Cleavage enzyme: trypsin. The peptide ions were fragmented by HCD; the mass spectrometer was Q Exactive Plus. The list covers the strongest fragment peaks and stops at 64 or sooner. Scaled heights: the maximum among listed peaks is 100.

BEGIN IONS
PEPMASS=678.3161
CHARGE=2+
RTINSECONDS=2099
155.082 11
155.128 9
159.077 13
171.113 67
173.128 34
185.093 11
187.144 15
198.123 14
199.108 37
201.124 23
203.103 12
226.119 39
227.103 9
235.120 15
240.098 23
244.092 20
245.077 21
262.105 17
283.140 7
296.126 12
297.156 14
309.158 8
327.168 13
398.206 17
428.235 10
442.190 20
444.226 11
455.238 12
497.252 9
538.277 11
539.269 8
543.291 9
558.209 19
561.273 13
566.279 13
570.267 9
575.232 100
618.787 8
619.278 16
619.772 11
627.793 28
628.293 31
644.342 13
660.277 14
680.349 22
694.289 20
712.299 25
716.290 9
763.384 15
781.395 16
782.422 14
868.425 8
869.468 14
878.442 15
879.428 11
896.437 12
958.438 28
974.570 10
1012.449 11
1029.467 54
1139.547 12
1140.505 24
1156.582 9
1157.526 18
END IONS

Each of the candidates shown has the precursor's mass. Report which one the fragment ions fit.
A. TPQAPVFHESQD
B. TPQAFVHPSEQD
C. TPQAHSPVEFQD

Answer: B

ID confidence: firm
Labelled peaks: 262.105 (y2), 575.232 (y5), 712.299 (y6), 958.438 (y8), 1029.467 (y9), 1157.526 (y10), 627.793 (y11++), 199.108 (b2), 327.168 (b3), 398.206 (b4), 644.342 (b6), 781.395 (b7), 878.442 (b8), 244.092 (y2-H2O), 245.077 (y2-NH3), 558.209 (y5-NH3), 694.289 (y6-H2O), 1012.449 (y9-NH3), 1140.505 (y10-NH3), 570.267 (y10-H2O++), 618.787 (y11-H2O++), 619.278 (y11-NH3++), 309.158 (b3-H2O), 763.384 (b7-H2O), 171.113 (a2), 185.093 (internal-PS), 198.123 (internal-PQ-CO), 226.119 (internal-PQ), 235.120 (internal-HP), 297.156 (internal-PQA), 444.226 (internal-PQAF), 455.238 (internal-AFVH), 543.291 (internal-PQAFV), 680.349 (internal-PQAFVH), 628.293 (y11++ isotope)